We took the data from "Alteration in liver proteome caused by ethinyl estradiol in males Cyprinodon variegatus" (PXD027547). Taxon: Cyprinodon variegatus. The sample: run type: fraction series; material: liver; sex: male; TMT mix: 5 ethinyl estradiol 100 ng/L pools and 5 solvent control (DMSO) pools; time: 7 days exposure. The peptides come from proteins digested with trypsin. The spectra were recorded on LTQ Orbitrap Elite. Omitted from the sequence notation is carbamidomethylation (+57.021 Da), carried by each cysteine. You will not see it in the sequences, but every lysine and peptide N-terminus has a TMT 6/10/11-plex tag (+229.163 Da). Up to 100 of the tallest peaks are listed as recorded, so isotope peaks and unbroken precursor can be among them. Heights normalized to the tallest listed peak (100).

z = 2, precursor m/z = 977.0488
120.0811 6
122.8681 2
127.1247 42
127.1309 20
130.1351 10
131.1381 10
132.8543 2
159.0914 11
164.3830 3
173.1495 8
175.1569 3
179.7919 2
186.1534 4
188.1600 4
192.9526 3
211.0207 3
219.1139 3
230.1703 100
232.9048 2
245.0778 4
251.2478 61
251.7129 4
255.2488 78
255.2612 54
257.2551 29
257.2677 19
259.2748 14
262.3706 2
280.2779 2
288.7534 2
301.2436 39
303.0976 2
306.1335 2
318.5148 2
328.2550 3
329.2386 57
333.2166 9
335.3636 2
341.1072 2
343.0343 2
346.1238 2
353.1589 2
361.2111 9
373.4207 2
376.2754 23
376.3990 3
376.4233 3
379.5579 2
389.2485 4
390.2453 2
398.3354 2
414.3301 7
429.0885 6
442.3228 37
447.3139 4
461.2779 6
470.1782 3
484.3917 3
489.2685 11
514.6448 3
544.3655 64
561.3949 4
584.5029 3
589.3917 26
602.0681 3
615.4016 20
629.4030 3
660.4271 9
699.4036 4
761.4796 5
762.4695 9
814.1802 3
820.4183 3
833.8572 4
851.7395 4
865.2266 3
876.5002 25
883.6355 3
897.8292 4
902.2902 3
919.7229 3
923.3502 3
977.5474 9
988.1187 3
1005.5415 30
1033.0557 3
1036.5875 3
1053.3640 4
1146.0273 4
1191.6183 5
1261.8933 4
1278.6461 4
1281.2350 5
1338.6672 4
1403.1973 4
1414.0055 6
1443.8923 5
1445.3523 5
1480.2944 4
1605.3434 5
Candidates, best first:
1. VIFATDEWFAPAK [0.99]
Modifications: only the fixed ones
Precursor mass error: +0.9 ppm
Cleavages seen: 12 of 12
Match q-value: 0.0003
Residues the ladder does not order: none
Annotation:
ion	m/z
imm(F)	120.0811
reporter ion	127.1247
reporter ion	127.1309
reporter ion	130.1351
reporter ion	131.1381
imm(W)	159.0914
cleaved tag	230.1703
a(1)	301.2436
b(1)	329.2386
int(TDE)	346.1238
y(1)	376.2754
a(2)	414.3301
b(2)	442.3228
y(2)	447.3139
y(3)	544.3655
a(3)	561.3949
b(3)	589.3917
y(4)	615.4016
b(4)	660.4271
b(5)	761.4796
y(5)	762.4695
b(6)	876.5002
a(7)	977.5474
b(7)	1005.5415
b(8)	1191.6183